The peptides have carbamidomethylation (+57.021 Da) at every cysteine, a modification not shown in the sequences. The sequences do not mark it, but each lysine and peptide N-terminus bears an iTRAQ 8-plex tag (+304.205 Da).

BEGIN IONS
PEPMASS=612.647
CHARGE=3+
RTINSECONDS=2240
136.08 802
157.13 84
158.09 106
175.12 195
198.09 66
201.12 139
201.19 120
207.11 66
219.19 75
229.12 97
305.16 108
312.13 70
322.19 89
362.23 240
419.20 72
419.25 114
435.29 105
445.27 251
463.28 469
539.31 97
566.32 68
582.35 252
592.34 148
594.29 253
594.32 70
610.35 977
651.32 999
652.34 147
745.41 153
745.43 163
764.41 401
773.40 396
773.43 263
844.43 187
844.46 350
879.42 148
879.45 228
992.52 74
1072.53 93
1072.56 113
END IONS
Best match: GTFYALDLGGTNFR, very high
Modified residues: only the fixed ones | Elemental formula: C77[13C]7H126N21[15N]O24 | Intensity explained: 78% | Cleavages seen: 11 of 13 | Precursor neutral mass: 1834.919 Da | Order taken from the database: G10-N12
Annotated peaks: Imm-Y (136.08), y1-NH3 (158.09), y1 (175.12), int. LD-CO (201.12), int. LD (229.12), y2-NH3 (305.16), y2 (322.19), b1 (362.23), y3-NH3 (419.20), a2 (435.29), b2-H2O (445.27), b2 (463.28), a3 (582.35), b3-H2O (592.34), y5 (594.29), b3 (610.35), y6 (651.32), y7 (764.41), b4 (773.40), b5 (844.46), y8 (879.45), y9 (992.52), b7 (1072.56)

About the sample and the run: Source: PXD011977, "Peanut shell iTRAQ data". The sample is from Arachis hypogaea. Sample details: run type: fraction series; material: shell; extract: high-pH reversed-phase peptide fraction; itraq channels: mixed treatment conditions. The proteins were cleaved with trypsin. The instrument used was TripleTOF 5600.